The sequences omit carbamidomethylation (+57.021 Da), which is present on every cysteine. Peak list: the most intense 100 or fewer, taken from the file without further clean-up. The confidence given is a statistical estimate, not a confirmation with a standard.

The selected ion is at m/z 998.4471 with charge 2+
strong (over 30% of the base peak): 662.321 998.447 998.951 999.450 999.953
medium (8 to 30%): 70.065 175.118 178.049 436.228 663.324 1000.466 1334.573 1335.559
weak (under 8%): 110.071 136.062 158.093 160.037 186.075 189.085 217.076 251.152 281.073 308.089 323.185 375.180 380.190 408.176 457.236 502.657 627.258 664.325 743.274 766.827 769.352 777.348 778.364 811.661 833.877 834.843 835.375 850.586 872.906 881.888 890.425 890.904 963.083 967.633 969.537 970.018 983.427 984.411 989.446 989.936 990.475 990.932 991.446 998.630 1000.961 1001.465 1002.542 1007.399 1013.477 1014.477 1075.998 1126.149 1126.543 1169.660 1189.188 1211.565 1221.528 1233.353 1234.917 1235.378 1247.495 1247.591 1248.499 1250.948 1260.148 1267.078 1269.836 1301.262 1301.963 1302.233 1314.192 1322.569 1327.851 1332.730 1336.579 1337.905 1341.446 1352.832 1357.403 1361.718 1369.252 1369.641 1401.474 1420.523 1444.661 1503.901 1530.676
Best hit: SELHCDQLHVDPENFR [high, 99%]
PTMs: only the fixed ones | Calculated mass: 1994.8905 Da | Intensity explained: 61% | Bonds covered: 8 of 15 | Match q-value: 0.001 | Termini: one end was not made by the enzyme | Order not fixed by the main ion series: S1-L3, H4-C5, D6-Q7, H9-V10, P12-E13, N14-F15
Peaks accounted for: [(175.118, "y1"), (436.228, "y3"), (662.321, "y5"), (777.348, "y6"), (1013.477, "y8"), (1126.543, "y9"), (1369.641, "y11"), (833.877, "y13²⁺"), (627.258, "b5"), (983.427, "b8"), (1334.573, "b11"), (158.093, "y1-NH3"), (881.888, "y14-NH3²⁺"), (189.085, "a2"), (989.446, "p-H2O²⁺"), (998.447, "p²⁺"), (380.190, "internal ELH"), (70.065, "Imm-P"), (110.071, "Imm-H"), (663.324, "y5+i"), (664.325, "y5+2i"), (998.951, "p²⁺+i"), (999.450, "p²⁺+2i"), (999.953, "p²⁺+3i")]

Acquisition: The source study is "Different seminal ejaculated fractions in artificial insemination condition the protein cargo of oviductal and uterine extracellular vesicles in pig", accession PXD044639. The sample was prepared from Sus scrofa domesticus. Sample conditions: strain: Large White x Landrace crossbred sows; time: day 6 after onset of estrus or insemination; method: Agilent 6550 Q-TOF, reversed-phase C18, positive ESI, auto MS/MS. Digestion enzyme: trypsin. The method of fragmentation was CID.